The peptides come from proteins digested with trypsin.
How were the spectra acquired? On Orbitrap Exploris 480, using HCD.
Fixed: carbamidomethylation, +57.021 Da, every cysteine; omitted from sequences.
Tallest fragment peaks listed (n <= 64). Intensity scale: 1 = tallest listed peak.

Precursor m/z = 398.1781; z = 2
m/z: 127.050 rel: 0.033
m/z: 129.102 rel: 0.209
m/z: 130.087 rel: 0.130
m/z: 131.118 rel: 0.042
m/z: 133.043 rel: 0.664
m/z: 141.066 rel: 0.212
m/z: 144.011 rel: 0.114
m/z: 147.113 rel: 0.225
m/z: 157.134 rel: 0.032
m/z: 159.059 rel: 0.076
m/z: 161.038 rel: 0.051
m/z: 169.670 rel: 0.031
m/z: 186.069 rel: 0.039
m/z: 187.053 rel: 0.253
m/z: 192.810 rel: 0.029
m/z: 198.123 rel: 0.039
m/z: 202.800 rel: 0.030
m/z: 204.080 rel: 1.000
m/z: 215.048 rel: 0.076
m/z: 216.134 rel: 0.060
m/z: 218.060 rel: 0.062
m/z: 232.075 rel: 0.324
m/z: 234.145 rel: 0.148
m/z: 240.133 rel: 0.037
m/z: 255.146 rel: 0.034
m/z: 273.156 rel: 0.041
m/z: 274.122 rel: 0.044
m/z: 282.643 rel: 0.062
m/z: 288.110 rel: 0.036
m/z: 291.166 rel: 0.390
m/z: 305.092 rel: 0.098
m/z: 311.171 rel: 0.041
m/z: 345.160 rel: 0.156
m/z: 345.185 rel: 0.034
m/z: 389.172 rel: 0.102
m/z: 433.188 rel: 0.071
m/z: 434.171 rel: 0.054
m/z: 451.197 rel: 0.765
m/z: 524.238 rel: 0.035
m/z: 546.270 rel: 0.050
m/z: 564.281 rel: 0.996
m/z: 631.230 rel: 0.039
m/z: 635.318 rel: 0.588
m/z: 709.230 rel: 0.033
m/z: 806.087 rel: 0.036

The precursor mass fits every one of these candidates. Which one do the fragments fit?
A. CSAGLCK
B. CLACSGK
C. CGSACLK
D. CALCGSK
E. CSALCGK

Result: D, CALCGSK. Counting the matched b and y ions gives 2 for A, 6 for B, 4 for C, 9 for D and 2 for E.

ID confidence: 99%
Peak labels:
204.080  a2
564.281  y5
451.197  y4
133.043  a1
635.318  y6
291.166  y3
232.075  b2
147.113  y1
129.102  y1-H2O
345.160  b3
234.145  y2
130.087  y1-NH3
389.172  precursor-H2O++
305.092  internal-CGS
433.188  y4-H2O
282.643  y5++
218.060  internal-CG
216.134  y2-H2O
434.171  y4-NH3
546.270  y5-H2O
274.122  internal-LC
273.156  y3-H2O
631.230  b6-H2O